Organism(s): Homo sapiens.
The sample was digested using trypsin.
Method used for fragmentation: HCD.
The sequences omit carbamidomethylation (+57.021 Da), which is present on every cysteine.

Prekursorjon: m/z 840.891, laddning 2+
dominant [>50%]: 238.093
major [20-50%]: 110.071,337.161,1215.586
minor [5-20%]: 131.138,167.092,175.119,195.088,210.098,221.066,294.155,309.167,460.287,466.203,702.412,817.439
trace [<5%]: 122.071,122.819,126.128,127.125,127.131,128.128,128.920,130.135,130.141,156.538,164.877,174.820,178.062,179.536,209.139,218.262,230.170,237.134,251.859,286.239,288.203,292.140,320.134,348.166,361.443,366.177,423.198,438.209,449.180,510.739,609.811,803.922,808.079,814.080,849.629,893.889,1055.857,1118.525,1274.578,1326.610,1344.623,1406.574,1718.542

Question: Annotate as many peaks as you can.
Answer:
| m/z | ion |
|---|---|
| 175.12 | y1+ +R |
| 288.20 | y2+ +L |
| 460.29 | y4+ +TA |
| 702.41 | y6+ +LE |
| 817.44 | y7+ +D |
| 1118.53 | y10+ +GED |
| 1215.59 | y11+ +P |
| 1344.62 | y12+ +E |
| 238.09 | b2+ +(carb)-GH |
| 337.16 | b3+ +V |
| 466.20 | b4+ +E |
| 1326.61 | y12-H2O+ |
| 210.10 | a2+ |
| 309.17 | a3+ |
| 438.21 | a4+ |
| 209.14 | HV-CO internal |
| 237.13 | HV internal |
| 348.17 | HVE-H2O internal |
| 366.18 | HVE internal |
| 110.07 | imm(H) |

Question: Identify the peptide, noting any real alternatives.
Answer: (carb)-GHVEPGEDDLETALR (very strong, 99%)

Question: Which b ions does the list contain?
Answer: b2, b3 and b4.

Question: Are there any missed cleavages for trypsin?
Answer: No.

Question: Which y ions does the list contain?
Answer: y1, y2, y4, y6, y7, y10, y11 and y12.

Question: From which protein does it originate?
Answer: Bis(5'-nucleosyl)-tetraphosphatase [asymmetrical] (NUDT2, P50583), residues 43 to 57.